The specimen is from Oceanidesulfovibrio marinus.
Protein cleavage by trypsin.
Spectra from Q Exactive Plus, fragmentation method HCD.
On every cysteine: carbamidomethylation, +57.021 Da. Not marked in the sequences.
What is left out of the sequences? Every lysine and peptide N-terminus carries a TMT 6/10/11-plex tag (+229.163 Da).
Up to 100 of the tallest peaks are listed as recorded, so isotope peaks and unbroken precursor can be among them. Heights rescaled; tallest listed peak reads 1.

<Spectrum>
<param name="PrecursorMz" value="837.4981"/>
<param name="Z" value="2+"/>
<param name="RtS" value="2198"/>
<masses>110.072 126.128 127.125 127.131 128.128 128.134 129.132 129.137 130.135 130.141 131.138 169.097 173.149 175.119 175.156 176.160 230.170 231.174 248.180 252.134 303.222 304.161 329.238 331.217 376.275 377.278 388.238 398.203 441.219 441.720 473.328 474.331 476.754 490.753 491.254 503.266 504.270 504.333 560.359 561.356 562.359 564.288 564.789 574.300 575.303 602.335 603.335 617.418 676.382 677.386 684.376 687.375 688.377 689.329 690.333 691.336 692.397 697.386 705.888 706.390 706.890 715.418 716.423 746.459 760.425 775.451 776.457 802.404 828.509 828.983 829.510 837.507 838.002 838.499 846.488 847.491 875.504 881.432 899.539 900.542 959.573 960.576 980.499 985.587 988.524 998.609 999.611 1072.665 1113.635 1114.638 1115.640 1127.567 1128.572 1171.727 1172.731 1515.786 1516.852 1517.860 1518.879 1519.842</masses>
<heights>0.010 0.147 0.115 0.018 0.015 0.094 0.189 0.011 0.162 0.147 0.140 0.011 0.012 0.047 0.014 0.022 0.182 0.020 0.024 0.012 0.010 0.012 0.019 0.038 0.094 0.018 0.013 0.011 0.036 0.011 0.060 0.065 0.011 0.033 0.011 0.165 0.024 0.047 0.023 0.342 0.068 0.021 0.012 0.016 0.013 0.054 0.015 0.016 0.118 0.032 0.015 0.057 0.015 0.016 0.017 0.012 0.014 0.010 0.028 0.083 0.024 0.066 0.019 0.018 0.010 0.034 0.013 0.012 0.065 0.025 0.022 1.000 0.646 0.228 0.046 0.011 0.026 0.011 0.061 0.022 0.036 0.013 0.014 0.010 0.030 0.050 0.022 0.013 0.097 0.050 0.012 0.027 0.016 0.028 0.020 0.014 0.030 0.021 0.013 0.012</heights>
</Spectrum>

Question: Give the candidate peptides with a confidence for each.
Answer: TGDVILAVN[+0.9840]GQK, 0.99

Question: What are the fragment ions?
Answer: 126.128 = reporter ion, 127.125 = reporter ion, 127.131 = reporter ion, 128.128 = reporter ion, 128.134 = reporter ion, 129.132 = reporter ion, 129.137 = reporter ion, 130.135 = reporter ion, 130.141 = reporter ion, 131.138 = reporter ion, 230.170 = whole tag, 231.174 = whole tag isotope, 303.222 = a1, 331.217 = b1, 376.275 = y1, 377.278 = y1 isotope, 388.238 = b2, 503.266 = b3, 504.270 = b3 isotope, 504.333 = y2, 561.356 = y3, 562.359 = y3 isotope, 602.335 = b4, 603.335 = b4 isotope, 676.382 = y4, 677.386 = y4 isotope, 715.418 = b5, 716.423 = b5 isotope, 775.451 = y5, 776.457 = y5 isotope, 828.509 = b6, 828.983 = precursor-NH3^2+, 829.510 = b6 isotope, 846.488 = y6, 847.491 = y6 isotope, 899.539 = b7, 900.542 = b7 isotope, 959.573 = y7, 960.576 = y7 isotope, 998.609 = b8, 999.611 = b8 isotope, 1072.665 = y8, 1113.635 = b9, 1114.638 = b9 isotope, 1115.640 = b9 2nd isotope, 1171.727 = y9, 1172.731 = y9 isotope

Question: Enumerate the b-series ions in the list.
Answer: b1, b2, b3, b4, b5, b6, b7, b8 and b9.

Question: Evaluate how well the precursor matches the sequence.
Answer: The theoretical value, m/z 837.4955, yields a relative error of +3.1 ppm.